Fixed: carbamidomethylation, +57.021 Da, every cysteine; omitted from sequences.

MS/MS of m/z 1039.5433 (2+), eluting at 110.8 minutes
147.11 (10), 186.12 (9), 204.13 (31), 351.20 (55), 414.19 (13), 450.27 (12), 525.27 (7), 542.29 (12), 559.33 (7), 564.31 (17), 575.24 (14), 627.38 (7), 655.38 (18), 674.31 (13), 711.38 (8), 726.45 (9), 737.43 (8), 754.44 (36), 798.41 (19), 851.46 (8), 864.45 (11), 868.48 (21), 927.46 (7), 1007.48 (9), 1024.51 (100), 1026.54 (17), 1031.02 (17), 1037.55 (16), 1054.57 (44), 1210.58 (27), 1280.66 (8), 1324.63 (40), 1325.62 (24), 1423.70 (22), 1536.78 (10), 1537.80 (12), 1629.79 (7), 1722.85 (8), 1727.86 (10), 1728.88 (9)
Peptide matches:
* KLNGELVNWPESFNVFGK | 99%
Chemical formula: C97H144N24O27
Precursor mass error: +4.2 ppm
Explained intensity: 91%
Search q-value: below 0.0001
Organism: Bacillus atrophaeus
Fragment annotation: y9 = 1024.51 | y3 = 351.20 | b9 = 1054.57 | y11 = 1324.63 | b7 = 754.44 | y2 = 204.13 | y10 = 1210.58 | y12 = 1423.70 | b8 = 868.48 | y7 = 798.41 | b6 = 655.38 | precursor-NH3^2+ = 1031.02 | y5 = 564.31 | b9-NH3 = 1037.55 | int PESFN = 575.24 | int PESFNV = 674.31 | int LNGE = 414.19 | y4 = 450.27 | b5 = 542.29 | y13 isotope = 1537.80 | b15^2+ = 864.45 | y1 = 147.11 | b15 = 1727.86 | y13 = 1536.78 | y9-NH3 = 1007.48 | a7 = 726.45 | y2-H2O = 186.12 | b8-NH3 = 851.46 | b7-NH3 = 737.43 | b11 = 1280.66 | y6 = 711.38 | y15 = 1722.85 | a6 = 627.38 | b5-NH3 = 525.27 | y8 = 927.46

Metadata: Taxon: Bacillus atrophaeus ATCC 9372. Sample details: strain: ATCC 9372; material: spores; extract: SDS-PAGE single band, trypsin digest. The protease here was trypsin. Measured on Q Exactive HF.